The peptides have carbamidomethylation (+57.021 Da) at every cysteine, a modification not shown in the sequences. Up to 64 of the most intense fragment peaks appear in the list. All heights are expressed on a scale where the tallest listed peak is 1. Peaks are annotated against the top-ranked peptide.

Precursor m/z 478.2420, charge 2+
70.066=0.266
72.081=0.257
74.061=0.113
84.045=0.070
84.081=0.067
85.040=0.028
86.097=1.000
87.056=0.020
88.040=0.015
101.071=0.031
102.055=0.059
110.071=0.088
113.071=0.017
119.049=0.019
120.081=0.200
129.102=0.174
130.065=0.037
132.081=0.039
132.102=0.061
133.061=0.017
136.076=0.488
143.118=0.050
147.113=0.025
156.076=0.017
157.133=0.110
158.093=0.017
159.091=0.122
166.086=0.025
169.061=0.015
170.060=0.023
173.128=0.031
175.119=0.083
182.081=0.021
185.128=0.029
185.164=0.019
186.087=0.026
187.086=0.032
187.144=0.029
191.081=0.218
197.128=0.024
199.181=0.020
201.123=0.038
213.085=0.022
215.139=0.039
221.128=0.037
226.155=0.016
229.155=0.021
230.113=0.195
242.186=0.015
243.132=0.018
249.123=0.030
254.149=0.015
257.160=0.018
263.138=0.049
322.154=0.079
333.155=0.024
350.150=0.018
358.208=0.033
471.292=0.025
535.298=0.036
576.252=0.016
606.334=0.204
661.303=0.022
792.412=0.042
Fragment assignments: imm. V 72.081 | imm. N 87.056 | imm. F 120.081 | imm. Y 136.076 | y1-NH3 158.093 | imm. W 159.091 | y1 175.119 | y2-NH3 257.160 | a2 322.154 | ANF internal 333.155 | b2 350.150 | y4 535.298 | y5 606.334 | y6 792.412
Leading candidate: YWANFVR
Match confidence: high, 95%
Elemental formula: C47H62N12O10 | Precursor mass error: -1.8 ppm | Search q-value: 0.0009 | Protein match: Carboxylic ester hydrolase (ces3, Q1LUZ9) | Precursor neutral mass: 954.469 Da

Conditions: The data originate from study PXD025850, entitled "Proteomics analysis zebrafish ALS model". The origin of the sample is Danio rerio. Sample details: material: whole larvae; time: 6 days post fertilization. Digestion was done with trypsin. Measured on Q Exactive.